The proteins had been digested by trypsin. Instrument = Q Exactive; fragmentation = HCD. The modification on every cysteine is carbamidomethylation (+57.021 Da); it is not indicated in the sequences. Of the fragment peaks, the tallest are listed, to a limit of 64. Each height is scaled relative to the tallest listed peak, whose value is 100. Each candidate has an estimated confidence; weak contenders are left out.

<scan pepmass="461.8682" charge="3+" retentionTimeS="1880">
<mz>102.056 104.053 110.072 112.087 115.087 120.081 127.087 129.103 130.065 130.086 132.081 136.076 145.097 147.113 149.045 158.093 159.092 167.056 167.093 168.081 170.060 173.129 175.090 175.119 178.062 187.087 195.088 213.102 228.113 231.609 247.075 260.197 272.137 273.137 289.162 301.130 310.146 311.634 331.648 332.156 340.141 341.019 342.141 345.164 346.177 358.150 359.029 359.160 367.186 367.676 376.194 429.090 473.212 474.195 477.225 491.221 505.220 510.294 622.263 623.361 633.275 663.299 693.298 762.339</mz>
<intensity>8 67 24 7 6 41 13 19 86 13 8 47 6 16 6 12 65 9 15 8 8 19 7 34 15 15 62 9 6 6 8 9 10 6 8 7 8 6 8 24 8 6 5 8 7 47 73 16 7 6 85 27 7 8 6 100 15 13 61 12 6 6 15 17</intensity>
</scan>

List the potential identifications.
GHYFWAMDSNR - 99%

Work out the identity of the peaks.
104.053 imm. M, 110.072 imm. H, 112.087 imm. R-NH3, 120.081 imm. F, 136.076 imm. Y, 158.093 y1-NH3, 159.092 imm. W, 167.093 a2, 175.119 y1, 195.088 b2, 247.075 int(MD), 272.137 y2-NH3, 273.137 int(HY-CO), 289.162 y2, 301.130 int(HY), 311.634 y5++, 340.141 b3-H2O, 358.150 b3, 376.194 y3, 473.212 y4-H2O, 474.195 y4-NH3, 477.225 a4, 491.221 y4, 505.220 b4, 622.263 y5, 693.298 y6, 762.339 b6

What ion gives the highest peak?
You are looking at y4 at m/z 491.221, which corresponds to the last 4 residues (DSNR), charge 1+.

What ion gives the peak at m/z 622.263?
The signal at m/z 622.263 is annotated y5: the last 5 residues (MDSNR), charge 1+.

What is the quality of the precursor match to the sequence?
From the calculated m/z, 461.8681, an error of +0.1 ppm follows.

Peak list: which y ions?
y1, y2, y3, y4, y5 and y6.